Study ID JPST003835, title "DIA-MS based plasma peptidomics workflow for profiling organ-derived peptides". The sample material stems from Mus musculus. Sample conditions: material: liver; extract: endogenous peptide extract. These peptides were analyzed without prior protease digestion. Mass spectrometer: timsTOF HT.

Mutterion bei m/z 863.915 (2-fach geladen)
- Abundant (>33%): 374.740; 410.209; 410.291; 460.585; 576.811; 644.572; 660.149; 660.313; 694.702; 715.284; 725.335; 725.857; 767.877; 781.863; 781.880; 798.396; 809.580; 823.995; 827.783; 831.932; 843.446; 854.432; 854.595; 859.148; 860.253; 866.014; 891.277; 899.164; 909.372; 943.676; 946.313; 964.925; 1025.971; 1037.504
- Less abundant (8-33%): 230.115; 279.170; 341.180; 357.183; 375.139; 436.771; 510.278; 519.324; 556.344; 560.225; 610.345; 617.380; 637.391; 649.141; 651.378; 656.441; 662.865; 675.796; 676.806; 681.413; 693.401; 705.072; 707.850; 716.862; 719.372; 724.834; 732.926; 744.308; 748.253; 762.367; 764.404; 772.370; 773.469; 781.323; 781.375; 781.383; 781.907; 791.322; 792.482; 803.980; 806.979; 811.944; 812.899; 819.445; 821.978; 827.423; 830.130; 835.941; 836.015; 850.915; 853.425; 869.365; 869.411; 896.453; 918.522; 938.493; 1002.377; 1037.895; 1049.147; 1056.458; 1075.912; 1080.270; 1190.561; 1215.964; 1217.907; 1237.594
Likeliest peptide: VSKIQDFQEDEELF (confidence 0.90)
Modifications: none; Elemental formula: C77H115N17O28; Theoretical neutral mass: 1725.8097 Da; Residues whose order the peaks leave open: V1-Q5, E9-D10
Marked peaks: 279.17 [y2], 556.34 [b5], 660.31 [b11++], 724.83 [b12++], 772.37 [b13-H2O++], 781.32 [y6], 781.38 [b13++], 909.37 [y7], 1056.46 [y8], 1190.56 [b10]